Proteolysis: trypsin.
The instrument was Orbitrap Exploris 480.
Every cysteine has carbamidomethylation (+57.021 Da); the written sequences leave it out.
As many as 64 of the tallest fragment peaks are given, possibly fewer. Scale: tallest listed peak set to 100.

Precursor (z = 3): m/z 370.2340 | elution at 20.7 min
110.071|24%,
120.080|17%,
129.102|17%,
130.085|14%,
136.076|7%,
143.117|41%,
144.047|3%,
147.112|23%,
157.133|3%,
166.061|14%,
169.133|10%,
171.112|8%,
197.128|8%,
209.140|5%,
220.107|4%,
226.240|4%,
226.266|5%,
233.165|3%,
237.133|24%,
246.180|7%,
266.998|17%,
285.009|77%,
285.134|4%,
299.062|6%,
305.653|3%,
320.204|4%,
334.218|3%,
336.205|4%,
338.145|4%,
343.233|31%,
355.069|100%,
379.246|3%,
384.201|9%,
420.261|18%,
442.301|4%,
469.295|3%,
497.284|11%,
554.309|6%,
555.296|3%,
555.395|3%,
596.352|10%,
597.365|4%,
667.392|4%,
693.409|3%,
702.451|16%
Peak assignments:
147.112 → y1+
246.180 → y2+
343.233 → y3+
442.301 → y4+
702.451 → y6+
420.261 → y7++
171.112 → b2+
554.309 → b5+
667.392 → b6+
129.102 → y1-H2O+
130.085 → y1-NH3+
143.117 → a2+
384.201 → VHF internal
497.284 → VHFI internal
110.071 → imm(H)
120.080 → imm(F)
Interpretation: AVVHFIVPVK
P(correct): 0.99
Mods: none
Theoretical neutral mass: 1107.6805 Da
Precursor mass error: -0.3 ppm
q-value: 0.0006
Residues whose order the peaks leave open: A1-V2